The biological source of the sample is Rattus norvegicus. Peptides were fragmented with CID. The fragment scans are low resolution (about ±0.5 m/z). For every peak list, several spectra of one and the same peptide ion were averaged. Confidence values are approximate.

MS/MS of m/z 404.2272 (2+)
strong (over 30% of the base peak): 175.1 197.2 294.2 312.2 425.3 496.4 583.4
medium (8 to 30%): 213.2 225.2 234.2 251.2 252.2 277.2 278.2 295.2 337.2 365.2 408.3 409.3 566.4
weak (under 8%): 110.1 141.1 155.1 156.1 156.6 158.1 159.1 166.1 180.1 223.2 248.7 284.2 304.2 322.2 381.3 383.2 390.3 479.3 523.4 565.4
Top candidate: Q(pyro)LSALHR - almost certain
Modifications: cyclisation to pyroglutamate on Q1
Chemical formula: C35H58N12O10
Matched intensity: 71%
Backbone bonds with an ion: 4 of 6
Ions assigned: 175.1: y1, 425.3: y3, 496.4: y4, 583.4: y5, 225.2: b2, 383.2: b4, 158.1: y1-NH3, 408.3: y3-NH3, 565.4: y5-H2O, 566.4: y5-NH3, 365.2: b4-H2O, 197.2: a2, 284.2: a3, 294.2: b3-H2O or y2-H2O, 312.2: y2 or b3, 110.1: H immonium